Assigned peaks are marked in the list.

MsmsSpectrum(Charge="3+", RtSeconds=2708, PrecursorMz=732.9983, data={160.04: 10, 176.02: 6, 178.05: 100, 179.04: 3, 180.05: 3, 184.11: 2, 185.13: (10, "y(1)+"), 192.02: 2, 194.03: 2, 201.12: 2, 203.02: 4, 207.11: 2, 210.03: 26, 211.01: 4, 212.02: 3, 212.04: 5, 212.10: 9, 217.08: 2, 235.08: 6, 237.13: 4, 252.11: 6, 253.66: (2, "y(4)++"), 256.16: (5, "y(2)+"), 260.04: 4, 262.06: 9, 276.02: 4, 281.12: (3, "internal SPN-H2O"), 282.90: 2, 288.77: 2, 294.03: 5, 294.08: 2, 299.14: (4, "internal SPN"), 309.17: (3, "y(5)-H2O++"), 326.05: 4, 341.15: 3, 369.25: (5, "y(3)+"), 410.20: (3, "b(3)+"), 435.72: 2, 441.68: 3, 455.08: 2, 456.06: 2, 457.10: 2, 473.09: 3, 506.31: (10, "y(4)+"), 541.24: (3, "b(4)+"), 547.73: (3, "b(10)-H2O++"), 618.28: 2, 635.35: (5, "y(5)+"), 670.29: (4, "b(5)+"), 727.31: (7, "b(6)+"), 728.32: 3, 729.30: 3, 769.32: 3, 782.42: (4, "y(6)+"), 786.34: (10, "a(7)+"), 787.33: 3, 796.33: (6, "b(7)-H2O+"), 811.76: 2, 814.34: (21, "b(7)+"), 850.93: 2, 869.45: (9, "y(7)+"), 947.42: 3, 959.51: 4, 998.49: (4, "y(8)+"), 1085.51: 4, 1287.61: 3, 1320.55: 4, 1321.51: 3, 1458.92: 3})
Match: R[+10.0083]DQMEGSPNSSESFEHIAR[+10.0083], confident
Calculated mass: 2195.9769 Da
Error: -1.7 ppm
Explained intensity: 30%
Bonds covered: 13 of 18
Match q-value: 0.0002
Neutral mass: 2195.973 Da
Residues the ladder does not order: R1-Q3, P8-S11

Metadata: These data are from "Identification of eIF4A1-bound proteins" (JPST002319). This sample is of Homo sapiens origin. The study identifies proteins bound to the translation initiation factor eIF4A1 in HEK293 cells. Lysates from unlabelled naive cells and heavy-labelled cells expressing SBP-tagged eIF4A1 were subjected to streptavidin pulldown and pooled for a single SILAC LC-MS/MS analysis. Conditions of this sample: strain: HEK293; material: cells; extract: streptavidin pulldown; silac mix: light naive cells vs heavy SBP-tagged eIF4A1-expressing cells. Enzyme used for proteolysis: trypsin. The instrument was Q Exactive.